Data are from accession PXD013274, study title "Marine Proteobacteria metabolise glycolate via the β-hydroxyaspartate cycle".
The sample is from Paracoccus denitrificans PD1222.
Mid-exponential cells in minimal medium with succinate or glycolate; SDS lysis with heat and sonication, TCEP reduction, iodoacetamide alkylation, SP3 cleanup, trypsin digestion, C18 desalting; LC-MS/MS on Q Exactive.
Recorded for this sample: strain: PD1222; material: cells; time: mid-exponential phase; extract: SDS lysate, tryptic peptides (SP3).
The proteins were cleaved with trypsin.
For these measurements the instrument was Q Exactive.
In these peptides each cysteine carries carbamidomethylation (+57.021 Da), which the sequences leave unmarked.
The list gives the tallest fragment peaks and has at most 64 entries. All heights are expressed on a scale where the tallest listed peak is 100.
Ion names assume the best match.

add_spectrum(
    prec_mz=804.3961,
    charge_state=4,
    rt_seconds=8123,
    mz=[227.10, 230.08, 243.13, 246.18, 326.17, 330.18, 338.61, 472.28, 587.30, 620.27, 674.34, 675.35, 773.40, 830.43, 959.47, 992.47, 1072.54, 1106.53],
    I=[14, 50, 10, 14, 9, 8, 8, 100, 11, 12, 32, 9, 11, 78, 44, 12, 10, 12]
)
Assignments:
* 246.18 = y2 +VK
* 472.28 = y4 +PE
* 587.30 = y5 +D
* 674.34 = y6 +S
* 773.40 = y7 +V
* 830.43 = y8 +G
* 959.47 = y9 +E
* 1072.54 = y10 +L
* 230.08 = b2 +DN
* 620.27 = b5 +YNI
* 227.10 = int PE
* 243.13 = int EL
* 326.17 = int PEV
Sequence: DNYNIPLIHADESELFLSALEGVSDPEVK (fairly high, 90%)
Modified residues: none
Precursor mass error: -5.1 ppm
From protein: GMP synthase [glutamine-hydrolyzing] (guaA, A1B8B9)
Residues: 273-301
Taxon: Paracoccus denitrificans
Observed mass: 3213.555 Da
Stretches of unproven order: D1-N2, Y3-I5, P6-A19, P26-E27, V28-K29